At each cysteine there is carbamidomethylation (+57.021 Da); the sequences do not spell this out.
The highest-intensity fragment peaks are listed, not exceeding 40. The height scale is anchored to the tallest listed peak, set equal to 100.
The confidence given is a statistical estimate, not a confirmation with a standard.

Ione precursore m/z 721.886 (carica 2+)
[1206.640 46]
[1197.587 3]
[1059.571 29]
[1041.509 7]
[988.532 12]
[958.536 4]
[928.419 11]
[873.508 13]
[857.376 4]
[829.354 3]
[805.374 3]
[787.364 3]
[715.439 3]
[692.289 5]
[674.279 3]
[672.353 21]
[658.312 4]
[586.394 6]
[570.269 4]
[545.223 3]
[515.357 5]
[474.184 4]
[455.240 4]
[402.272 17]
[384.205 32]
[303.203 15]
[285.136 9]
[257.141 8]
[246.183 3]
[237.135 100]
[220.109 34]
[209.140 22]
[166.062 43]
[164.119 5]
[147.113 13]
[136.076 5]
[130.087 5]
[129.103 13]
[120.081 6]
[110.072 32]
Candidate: VHFADGTEAIVGVK - secure, 99%
Modified residues: none | Share of listed intensity explained: 79% | Backbone bonds with an ion: 12 of 13 | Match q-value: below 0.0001
Ion assignments: [(147.113, "y1"), (246.183, "y2"), (303.203, "y3"), (402.272, "y4"), (515.357, "y5"), (586.394, "y6"), (715.439, "y7"), (873.508, "y9"), (988.532, "y10"), (1059.571, "y11"), (1206.640, "y12"), (672.353, "y13++"), (237.135, "b2"), (384.205, "b3"), (455.240, "b4"), (570.269, "b5"), (857.376, "b8"), (928.419, "b9"), (1041.509, "b10"), (1197.587, "b12"), (129.103, "y1-H2O"), (130.087, "y1-NH3"), (209.140, "a2"), (257.141, "internal HF-CO"), (285.136, "internal HF"), (110.072, "immonium H"), (120.081, "immonium F")]

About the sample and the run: The biological material was derived from Fusarium graminearum. Sample details: extract: stress granule-enriched fraction. For digestion, trypsin was used. Which instrument? Q Exactive.